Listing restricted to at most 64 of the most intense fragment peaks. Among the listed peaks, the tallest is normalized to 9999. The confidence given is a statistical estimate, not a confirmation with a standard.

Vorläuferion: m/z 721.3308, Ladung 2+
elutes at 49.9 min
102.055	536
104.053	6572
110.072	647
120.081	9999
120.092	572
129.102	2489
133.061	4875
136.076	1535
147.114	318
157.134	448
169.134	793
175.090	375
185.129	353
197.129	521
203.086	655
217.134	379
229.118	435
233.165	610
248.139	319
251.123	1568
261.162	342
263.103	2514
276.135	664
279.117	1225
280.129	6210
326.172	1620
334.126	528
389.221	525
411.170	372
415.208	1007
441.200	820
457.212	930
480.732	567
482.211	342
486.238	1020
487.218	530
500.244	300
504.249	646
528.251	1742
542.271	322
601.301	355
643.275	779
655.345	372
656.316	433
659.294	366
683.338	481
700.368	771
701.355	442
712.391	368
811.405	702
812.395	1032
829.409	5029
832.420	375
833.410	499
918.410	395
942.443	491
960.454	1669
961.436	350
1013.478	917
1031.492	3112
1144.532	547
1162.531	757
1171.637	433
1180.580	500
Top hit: QFLDPVEMAMFN
How sure: 0.99
Other contenders: -
Chemical formula: C65H96N14O19S2 | Calculated monoisotopic mass: 1440.6418 Da | Backbone bonds with an ion: 10 of 11 | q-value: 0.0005 | Protein match: F420-dependent methylenetetrahydromethanopterin dehydrogenase (mtd, Q6M099) | Protein positions: 126-137 | Species: Methanococcus maripaludis | Peptide ends: one end was not made by the enzyme
Peak identities:
| m/z | ion |
|---|---|
| 133.06 | y1 |
| 280.13 | y2 |
| 411.17 | y3 |
| 482.21 | y4 |
| 276.14 | b2 |
| 389.22 | b3 |
| 504.25 | b4 |
| 601.30 | b5 |
| 700.37 | b6 |
| 829.41 | b7 |
| 960.45 | b8 |
| 1031.49 | b9 |
| 1162.53 | b10 |
| 263.10 | y2-NH3 |
| 486.24 | b4-H2O |
| 487.22 | b4-NH3 |
| 683.34 | b6-NH3 |
| 811.41 | b7-H2O |
| 812.40 | b7-NH3 |
| 942.44 | b8-H2O |
| 1013.48 | b9-H2O |
| 1144.53 | b10-H2O |
| 248.14 | a2 |
| 169.13 | internal PV-CO |
| 175.09 | internal MA-CO |
| 197.13 | internal PV |
| 203.09 | internal MA |
| 229.12 | internal LD |
| 233.17 | internal FL-CO |
| 251.12 | internal MF-CO |
| 261.16 | internal FL |
| 279.12 | internal MF |
| 326.17 | internal LDP |
| 334.13 | internal MAM |
| 441.20 | internal DPVE |
| 457.21 | internal PVEM |
| 528.25 | internal PVEMA |
| 659.29 | internal PVEMAM |
| 102.06 | immonium E |
| 104.05 | immonium M |
| 120.08 | immonium F |

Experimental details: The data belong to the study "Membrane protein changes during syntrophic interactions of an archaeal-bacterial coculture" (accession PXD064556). Organisms in this study: Nitratidesulfovibrio vulgaris str. Hildenborough and Methanococcus maripaludis S2. Proteins were proteolysed with trypsin. Recorded with HCD fragmentation (instrument: Orbitrap Exploris 480).